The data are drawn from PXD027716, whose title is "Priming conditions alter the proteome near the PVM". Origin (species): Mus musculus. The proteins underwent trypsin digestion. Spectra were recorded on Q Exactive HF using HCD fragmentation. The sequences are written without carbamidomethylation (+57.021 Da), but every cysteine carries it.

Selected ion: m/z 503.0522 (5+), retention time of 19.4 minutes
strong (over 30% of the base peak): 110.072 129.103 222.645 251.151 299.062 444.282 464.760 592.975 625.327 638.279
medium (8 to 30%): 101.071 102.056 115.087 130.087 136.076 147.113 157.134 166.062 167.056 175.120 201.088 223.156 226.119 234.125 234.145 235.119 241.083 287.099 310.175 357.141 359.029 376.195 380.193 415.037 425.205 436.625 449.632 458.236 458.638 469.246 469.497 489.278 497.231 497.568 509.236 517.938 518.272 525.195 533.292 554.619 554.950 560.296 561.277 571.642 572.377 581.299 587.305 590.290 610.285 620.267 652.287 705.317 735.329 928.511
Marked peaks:
101.071: immonium Q
102.056: immonium E
110.072: immonium H
129.103: y1-H2O
130.087: y1-NH3
147.113: y1
222.645: y4 2+
223.156: a2
226.119: internal-PQ
234.145: y2
235.119: internal-PH
251.151: b2
310.175: y9 3+
357.141: internal-PGSD
380.193: b3
444.282: y4
464.760: y9 2+
509.236: b4
517.938: y14 3+
518.272: y14 3+ iso1
525.195: internal-HEEE
533.292: y10 2+
572.377: y5
592.975: y16 3+
610.285: a5
620.267: b5-H2O
625.327: y17 3+
638.279: b5
735.329: b6
928.511: y9
Call: LHEEEPPQNM[Oxidation]KPHPGSDKPLSK, high, 99%
Modified residues: oxidation on M10
Share of listed intensity explained: 60%
Backbone bonds with an ion: 12 of 21
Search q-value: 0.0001
Protein match: Eukaryotic translation initiation factor 2A (Eif2a, Q8BJW6)
Organism: Mus musculus